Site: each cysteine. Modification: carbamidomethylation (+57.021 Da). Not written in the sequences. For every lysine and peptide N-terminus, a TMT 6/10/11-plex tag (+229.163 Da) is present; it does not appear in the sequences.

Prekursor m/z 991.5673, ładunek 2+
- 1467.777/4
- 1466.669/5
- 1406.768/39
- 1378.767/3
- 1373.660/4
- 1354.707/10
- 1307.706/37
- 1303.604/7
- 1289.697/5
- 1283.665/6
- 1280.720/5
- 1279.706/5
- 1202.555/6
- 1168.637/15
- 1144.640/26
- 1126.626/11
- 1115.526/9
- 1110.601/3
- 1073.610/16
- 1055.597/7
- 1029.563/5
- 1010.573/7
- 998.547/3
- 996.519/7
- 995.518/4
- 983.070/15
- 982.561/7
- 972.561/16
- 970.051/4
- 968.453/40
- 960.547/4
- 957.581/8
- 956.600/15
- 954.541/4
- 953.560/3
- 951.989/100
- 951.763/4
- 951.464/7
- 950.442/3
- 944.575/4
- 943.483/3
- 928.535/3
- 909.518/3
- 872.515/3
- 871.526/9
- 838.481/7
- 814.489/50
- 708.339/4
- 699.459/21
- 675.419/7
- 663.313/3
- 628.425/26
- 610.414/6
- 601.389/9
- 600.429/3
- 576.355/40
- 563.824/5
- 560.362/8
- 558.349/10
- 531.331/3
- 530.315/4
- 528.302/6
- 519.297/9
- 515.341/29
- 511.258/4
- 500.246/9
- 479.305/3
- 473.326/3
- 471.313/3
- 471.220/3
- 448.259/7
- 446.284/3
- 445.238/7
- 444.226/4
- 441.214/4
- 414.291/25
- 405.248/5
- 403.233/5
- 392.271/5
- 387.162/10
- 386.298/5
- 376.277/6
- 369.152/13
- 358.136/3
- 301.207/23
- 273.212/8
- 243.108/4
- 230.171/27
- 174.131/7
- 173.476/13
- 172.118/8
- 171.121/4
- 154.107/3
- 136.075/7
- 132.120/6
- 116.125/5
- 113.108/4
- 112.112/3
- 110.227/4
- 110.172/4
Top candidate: ALTLADGTTAYVP[Oxidation]SK (confidence 65%)
Measured neutral mass: 1981.120 Da
Ions assigned:
136.08  Y immonium
230.17  cleaved tag
273.21  a1
301.21  b1
376.28  y1
386.30  a2
414.29  b2
446.28  y2-NH3
515.34  b3
558.35  y3-H2O
576.36  y3
600.43  a4
610.41  b4-H2O
628.43  b4
675.42  y4
699.46  b5
814.49  b6
838.48  y5
909.52  y6
954.54  b8-H2O
972.56  b8
982.56  parent-H2O++
983.07  parent-H2O++ isotope
1010.57  y7
1055.60  b9-H2O
1073.61  b9
1126.63  b10-H2O
1144.64  b10
1168.64  y9
1279.71  a11
1280.72  a11 isotope
1283.67  y10
1289.70  b11-H2O
1307.71  b11
1354.71  y11
1406.77  b12
1467.78  y12

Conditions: Species sampled: Chlamydomonas reinhardtii. Sample conditions: material: extracellular vesicles from culture medium. For digestion, trypsin was used. Instrument used: Orbitrap Fusion. Fragmentation used: HCD.